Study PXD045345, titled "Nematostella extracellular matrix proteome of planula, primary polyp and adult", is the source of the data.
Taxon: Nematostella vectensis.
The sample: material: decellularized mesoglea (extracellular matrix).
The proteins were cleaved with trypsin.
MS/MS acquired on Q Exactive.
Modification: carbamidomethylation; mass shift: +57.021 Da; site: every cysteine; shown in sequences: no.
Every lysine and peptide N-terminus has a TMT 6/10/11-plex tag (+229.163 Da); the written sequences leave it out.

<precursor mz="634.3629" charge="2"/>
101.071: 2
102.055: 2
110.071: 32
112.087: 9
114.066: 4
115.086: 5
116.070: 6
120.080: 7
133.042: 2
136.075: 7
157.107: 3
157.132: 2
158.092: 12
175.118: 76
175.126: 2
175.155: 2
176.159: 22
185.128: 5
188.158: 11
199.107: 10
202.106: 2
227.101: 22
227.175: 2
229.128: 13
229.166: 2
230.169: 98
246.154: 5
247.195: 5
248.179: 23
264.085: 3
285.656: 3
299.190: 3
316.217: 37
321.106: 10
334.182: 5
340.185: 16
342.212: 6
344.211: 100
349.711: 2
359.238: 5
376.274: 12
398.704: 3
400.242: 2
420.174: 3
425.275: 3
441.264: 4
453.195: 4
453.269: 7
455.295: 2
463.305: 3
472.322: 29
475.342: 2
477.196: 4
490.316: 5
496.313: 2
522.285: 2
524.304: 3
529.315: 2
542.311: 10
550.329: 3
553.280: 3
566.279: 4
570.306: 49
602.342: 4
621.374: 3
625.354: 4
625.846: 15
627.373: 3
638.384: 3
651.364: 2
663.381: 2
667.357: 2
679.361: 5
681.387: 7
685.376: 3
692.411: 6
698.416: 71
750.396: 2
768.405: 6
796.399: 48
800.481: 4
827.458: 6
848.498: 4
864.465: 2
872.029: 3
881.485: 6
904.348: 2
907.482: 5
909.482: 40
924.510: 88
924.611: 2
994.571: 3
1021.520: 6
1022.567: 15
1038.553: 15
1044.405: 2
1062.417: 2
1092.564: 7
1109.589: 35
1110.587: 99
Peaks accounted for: {"175.118": "y(1)", "246.154": "y(2)", "359.238": "y(3)", "472.322": "y(4)", "698.416": "y(6)", "349.711": "y(6)++", "827.458": "y(7)", "924.510": "y(8)", "344.211": "b(1)", "441.264": "b(2)", "570.306": "b(3)", "667.357": "b(4)", "796.399": "b(5)", "909.482": "b(6)", "1022.567": "b(7)", "157.107": "y(1)-H2O", "158.092": "y(1)-NH3", "229.128": "y(2)-NH3", "342.212": "y(3)-NH3", "455.295": "y(4)-NH3", "681.387": "y(6)-NH3", "907.482": "y(8)-NH3", "553.280": "b(3)-NH3", "316.217": "a(1)", "542.311": "a(3)", "768.405": "a(5)", "881.485": "a(6)", "994.571": "a(7)", "625.354": "parent-H2O++", "625.846": "parent-NH3++", "157.132": "LA-CO internal", "185.128": "LA internal", "199.107": "PE-CO internal", "227.101": "PE internal", "227.175": "LL internal", "340.185": "PEL internal", "453.195": "PEPE internal", "453.269": "PELL internal", "524.304": "PELLA internal", "566.279": "PEPEL internal", "679.361": "PEPELL internal", "102.055": "immonium E", "112.087": "immonium R-NH3", "230.169": "tag ion"}
Proposed peptide: NPEPELLAR
Probability: 99%
PTMs: only the fixed ones; Molecular formula: C53[13C]4H95N14[15N]O17; Mass error: -1.8 ppm; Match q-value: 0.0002; Observed mass: 1266.711 Da; Residues whose order the peaks leave open: none